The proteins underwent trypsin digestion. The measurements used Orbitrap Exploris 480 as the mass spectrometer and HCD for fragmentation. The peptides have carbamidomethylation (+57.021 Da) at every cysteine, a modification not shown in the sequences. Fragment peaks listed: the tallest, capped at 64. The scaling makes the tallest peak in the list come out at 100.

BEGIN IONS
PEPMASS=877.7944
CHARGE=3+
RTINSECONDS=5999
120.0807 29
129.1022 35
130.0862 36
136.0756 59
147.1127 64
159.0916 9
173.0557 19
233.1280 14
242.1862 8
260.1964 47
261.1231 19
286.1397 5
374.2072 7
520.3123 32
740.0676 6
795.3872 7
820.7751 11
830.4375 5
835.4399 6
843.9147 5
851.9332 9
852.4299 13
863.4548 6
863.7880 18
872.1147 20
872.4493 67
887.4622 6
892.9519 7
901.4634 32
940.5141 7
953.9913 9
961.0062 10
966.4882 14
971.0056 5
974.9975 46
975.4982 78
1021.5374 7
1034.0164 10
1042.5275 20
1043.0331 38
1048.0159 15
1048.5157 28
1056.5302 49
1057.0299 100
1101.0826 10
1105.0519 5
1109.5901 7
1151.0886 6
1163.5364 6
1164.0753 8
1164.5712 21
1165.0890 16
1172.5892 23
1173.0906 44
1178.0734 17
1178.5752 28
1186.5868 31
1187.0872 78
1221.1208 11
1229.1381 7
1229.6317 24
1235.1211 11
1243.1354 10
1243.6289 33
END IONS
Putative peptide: [Carbamyl]-EIESAYGVRDRGNVIVFYPYLK
Estimated confidence: 0.85
Alternative assignments: other, 0.15
Theoretical neutral mass: 2630.3493 Da
Precursor error: +4.6 ppm
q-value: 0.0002
Measured neutral mass: 2630.361 Da
Marked peaks: 1057.0299 (b18²⁺ isotope), 975.4982 (b17²⁺ isotope), 1187.0872 (b20²⁺ isotope), 147.1127 (y1), 136.0756 (immonium Y), 1056.5302 (b18²⁺), 260.1964 (y2), 974.9975 (b17²⁺), 130.0862 (y1-NH3), 129.1022 (y1-H2O), 520.3123 (y4), 901.4634 (b16²⁺), 1186.5868 (b20²⁺), 120.0807 (immonium F), 1178.5752 (b20-NH3²⁺ isotope), 1048.5157 (b18-NH3²⁺ isotope), 872.1147 (p-NH3³⁺), 173.0557 (b1), 261.1231 (int(YP)), 1178.0734 (b20-NH3²⁺), 1048.0159 (b18-NH3²⁺), 966.4882 (b17-NH3²⁺), 233.1280 (int(YP-CO)), 852.4299 (b15²⁺ isotope), 1243.1354 (b21²⁺), 851.9332 (b15²⁺), 242.1862 (y2-H2O), 1021.5374 (y17-NH3²⁺), 795.3872 (b14²⁺), 374.2072 (int(PYL)), 892.9519 (b16-NH3²⁺), 1163.5364 (b10), 286.1397 (b2), 1105.0519 (b19²⁺), 830.4375 (y6)